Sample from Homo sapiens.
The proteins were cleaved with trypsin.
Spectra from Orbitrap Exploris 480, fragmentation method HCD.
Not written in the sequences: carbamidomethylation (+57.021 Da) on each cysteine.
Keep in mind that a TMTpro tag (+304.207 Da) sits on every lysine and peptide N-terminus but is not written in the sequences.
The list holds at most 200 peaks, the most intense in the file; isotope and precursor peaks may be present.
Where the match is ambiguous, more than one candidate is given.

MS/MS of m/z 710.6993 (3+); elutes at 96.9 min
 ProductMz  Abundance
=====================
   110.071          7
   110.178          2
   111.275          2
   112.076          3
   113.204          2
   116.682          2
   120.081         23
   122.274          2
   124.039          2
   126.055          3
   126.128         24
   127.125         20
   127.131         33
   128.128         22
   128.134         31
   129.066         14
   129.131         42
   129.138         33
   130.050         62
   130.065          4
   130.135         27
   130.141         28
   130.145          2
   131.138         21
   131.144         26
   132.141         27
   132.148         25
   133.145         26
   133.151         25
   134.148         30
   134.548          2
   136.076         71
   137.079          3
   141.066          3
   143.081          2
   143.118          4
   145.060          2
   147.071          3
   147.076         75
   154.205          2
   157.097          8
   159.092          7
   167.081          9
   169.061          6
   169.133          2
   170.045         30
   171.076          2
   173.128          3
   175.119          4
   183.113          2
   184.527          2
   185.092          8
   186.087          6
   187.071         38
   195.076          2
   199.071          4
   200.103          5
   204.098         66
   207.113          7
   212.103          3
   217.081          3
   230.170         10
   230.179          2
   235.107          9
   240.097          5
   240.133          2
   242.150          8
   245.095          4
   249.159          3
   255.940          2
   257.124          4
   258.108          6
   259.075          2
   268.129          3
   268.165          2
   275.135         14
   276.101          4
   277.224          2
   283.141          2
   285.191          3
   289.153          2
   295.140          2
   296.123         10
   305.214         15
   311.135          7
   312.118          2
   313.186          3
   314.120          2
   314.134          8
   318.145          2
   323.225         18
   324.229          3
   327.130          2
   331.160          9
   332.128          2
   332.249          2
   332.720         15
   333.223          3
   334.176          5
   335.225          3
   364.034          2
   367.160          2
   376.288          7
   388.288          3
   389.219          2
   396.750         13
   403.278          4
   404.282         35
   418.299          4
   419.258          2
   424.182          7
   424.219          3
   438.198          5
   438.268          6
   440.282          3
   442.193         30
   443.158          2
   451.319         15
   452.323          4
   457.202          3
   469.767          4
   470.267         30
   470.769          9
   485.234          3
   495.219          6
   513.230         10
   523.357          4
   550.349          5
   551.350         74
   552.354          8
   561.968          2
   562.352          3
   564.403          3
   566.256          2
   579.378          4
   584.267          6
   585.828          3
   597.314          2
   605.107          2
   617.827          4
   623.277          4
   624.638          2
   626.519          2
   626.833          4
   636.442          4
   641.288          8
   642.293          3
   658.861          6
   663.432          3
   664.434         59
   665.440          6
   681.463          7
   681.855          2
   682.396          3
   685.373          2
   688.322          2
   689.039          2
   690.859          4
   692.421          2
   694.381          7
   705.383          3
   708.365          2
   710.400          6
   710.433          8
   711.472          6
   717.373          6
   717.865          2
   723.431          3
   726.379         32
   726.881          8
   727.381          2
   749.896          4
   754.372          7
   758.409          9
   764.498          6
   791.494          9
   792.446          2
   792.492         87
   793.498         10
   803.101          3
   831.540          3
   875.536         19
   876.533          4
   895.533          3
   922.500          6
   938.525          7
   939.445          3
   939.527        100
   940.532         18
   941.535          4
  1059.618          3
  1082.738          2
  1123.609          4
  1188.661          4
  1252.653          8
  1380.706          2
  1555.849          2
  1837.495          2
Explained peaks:
y1+ +Q	147.076
y2+ +G	204.098
y3+ +A	275.135
y4+ +Y	438.198
b1+ +V	404.282
b2+ +F	551.350
b3+ +L	664.434
b4+ +Q	792.492
b5+ +M[+15.9949]	939.527
b7+ +PS	1123.609
b8+ +E	1252.653
b9+ +Q	1380.706
y1-H2O+	129.066
y2-H2O+	186.087
y2-NH3+	187.071
y3-H2O+	257.124
y3-NH3+	258.108
b5-NH3+	922.500
b7-CH4SO+	1059.618
b8-CH4SO+	1188.661
a1+	376.288
a2+	523.357
a3+	636.442
a4+	764.498
internal AA	143.081
internal PS-CO	157.097
internal PS-H2O	167.081
internal PS	185.092
internal SE-H2O	199.071
internal QA	200.103
internal YA-CO	207.113
internal SE	217.081
internal YA	235.107
internal LQ	242.150
internal M[+15.9949]P	245.095
internal QM[+15.9949]	276.101
internal PSE-H2O	296.123
internal AAGL	313.186
internal PSE	314.134
internal M[+15.9949]PS	332.128
internal GLY	334.176
internal FLQ	389.219
internal PSEQ	442.193
internal PSEQA	513.230
internal PSEQAA	584.267
immonium F	120.081
immonium Y	136.076
intact tag	305.214
tag reporter	126.128
tag reporter	127.125
tag reporter	127.131
tag reporter	128.128
tag reporter	128.134
tag reporter	129.131
tag reporter	129.138
tag reporter	130.135
tag reporter	130.141
tag reporter	130.145
tag reporter	131.138
tag reporter	131.144
tag reporter	132.141
tag reporter	132.148
tag reporter	133.145
tag reporter	133.151
tag reporter	134.148
immonium Y iso1	137.079
b2+ iso1	552.354
b3+ iso1	665.440
b4+ iso1	793.498
b5+ iso1	940.532
b5+ iso2	941.535
What it could be:
1. VFLQM[+15.9949]PSEQAAGLYAGQ	99%
Modifications: oxidation on M5
Chemical formula: C89[13C]7H149N21[15N]2O29S
Monoisotopic mass: 2129.0788 Da
Error: -1.3 ppm
Matched intensity: 68%
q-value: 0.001
Species: Homo sapiens
Residues the ladder does not order: P6-S7, A10-L13